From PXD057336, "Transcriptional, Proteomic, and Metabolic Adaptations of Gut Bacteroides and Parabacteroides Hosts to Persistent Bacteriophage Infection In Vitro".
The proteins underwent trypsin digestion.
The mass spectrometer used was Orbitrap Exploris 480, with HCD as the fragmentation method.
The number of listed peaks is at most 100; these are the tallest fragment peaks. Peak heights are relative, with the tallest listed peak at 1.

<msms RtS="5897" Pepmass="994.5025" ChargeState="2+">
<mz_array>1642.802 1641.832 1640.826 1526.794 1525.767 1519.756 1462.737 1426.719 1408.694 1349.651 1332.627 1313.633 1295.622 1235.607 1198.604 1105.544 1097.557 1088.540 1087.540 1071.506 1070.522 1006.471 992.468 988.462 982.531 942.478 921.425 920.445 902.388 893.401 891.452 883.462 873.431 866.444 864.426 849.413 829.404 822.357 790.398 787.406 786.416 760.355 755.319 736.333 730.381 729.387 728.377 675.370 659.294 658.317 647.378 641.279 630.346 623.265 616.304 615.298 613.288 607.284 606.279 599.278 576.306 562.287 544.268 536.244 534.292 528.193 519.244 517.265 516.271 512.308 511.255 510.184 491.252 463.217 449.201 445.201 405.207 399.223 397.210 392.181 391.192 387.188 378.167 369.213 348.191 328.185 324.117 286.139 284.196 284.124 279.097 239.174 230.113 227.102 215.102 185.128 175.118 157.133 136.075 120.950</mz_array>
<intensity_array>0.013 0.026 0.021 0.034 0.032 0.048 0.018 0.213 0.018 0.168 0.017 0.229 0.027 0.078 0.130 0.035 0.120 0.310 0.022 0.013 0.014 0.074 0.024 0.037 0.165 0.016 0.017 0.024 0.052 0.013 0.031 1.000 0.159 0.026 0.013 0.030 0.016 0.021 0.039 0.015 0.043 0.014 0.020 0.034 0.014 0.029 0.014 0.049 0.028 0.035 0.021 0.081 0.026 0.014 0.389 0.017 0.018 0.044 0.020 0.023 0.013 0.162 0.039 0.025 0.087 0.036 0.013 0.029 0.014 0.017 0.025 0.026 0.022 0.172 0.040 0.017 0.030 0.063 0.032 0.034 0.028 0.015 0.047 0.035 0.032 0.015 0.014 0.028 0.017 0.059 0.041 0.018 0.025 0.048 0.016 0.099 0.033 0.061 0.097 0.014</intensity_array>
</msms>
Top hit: ALYDVLDTDVPGLPQSER
Conf.: 99%
Alternative assignments: n/a
PTMs: none
Chemical formula: C87H138N22O31
Calculated monoisotopic mass: 1986.9898 Da
Mass error: +0.3 ppm
Explained intensity: 64%
Backbone bonds with an ion: 14 of 17
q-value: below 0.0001
Labelled peaks: 136.08: immonium Y; 157.13: a2; 175.12: y1; 185.13: b2; 215.10: int(DV); 279.10: int(YD); 328.19: int(DVL); 348.19: b3; 378.17: int(YDV); 391.19: y3; 392.18: int(LYD); 463.22: b4; 491.25: int(LYDV); 534.29: a5; 562.29: b5; 599.28: y5-NH3; 616.30: y5; 647.38: a6; 675.37: b6; 729.39: y6; 786.42: y7; 790.40: b7; 873.43: b8-H2O; 883.46: y8; 891.45: b8; 982.53: y9; 988.46: b9-H2O; 1006.47: b9; 1097.56: y10; 1105.54: b10; 1198.60: y11; 1295.62: y12-H2O; 1313.63: y12; 1408.69: y13-H2O; 1426.72: y13
Probable co-eluting peptide: EDPEGINFPAALEAMGSNK [z=2] - 405.21: y4; 528.19: b5; 607.28: y6; 641.28: b6; 736.33: y7; 755.32: b7; 849.41: y8; 902.39: b8; 920.45: y9; 1088.54: y11; 1235.61: y12; 1349.65: y13; 1462.74: y14; 1519.76: y15